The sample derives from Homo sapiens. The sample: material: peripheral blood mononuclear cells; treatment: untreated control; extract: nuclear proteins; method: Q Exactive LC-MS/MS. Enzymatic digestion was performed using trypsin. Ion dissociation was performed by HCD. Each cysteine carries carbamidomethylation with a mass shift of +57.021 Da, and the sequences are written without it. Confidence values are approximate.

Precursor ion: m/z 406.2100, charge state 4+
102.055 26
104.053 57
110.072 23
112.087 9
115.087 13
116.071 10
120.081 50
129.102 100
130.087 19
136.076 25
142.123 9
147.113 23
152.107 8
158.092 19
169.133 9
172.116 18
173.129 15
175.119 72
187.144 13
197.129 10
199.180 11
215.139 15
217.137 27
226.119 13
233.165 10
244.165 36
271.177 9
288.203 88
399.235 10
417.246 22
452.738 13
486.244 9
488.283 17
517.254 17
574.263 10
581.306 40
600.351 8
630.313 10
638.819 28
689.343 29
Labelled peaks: imm. E (102.06) | imm. M (104.05) | imm. R-NH3 (112.09) | y1-NH3 (158.09) | y1 (175.12) | int. LT-CO (187.14) | int. LT-H2O (197.13) | int. LT (215.14) | a2 (217.14) | y2-NH3 (271.18) | y2 (288.20) | y3-H2O (399.24) | y3 (417.25) | y7(2+) (452.74) | y4 (488.28) | y8(2+) (517.25) | y9(2+) (581.31) | y10(2+) (638.82) | y11(2+) (689.34)
Sequence: MLTDKEREMAEIR
Assignment confidence: 90%
Calculated monoisotopic mass: 1620.7964 Da; Precursor mass error: +8.9 ppm; Backbone bonds with an ion: 9 of 12; Protein: Lamin-B1 (LMNB1, P20700); Position in protein: 338-350